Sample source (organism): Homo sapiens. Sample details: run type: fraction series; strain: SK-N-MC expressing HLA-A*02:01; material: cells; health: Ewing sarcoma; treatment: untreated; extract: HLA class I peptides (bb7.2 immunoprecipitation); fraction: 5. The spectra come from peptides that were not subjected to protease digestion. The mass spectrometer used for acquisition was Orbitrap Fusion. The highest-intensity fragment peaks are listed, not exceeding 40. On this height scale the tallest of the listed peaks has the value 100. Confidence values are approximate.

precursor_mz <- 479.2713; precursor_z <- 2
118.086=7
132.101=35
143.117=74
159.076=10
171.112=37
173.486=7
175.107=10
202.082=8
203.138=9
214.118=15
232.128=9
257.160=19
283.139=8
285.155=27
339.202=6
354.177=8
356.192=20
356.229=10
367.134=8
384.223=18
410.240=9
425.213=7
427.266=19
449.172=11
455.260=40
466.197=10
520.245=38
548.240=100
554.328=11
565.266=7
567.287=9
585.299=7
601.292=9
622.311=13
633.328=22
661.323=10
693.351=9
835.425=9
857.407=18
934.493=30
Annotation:
mz,ion
132.10,y1
143.12,a2
171.11,b2
203.14,y2
214.12,GGV internal
285.16,VAGG internal
356.19,b5
427.27,a6
455.26,b6
554.33,b7
Putative IDs:
- AVAGGVVNSAL, 99%
Elemental formula: C41H72N12O14
Matched intensity: 39%
Bonds covered: 6 of 10
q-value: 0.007
Observed mass: 956.528 Da
Order not shown by the fragments: A1-V2, A3-G5, N8-S9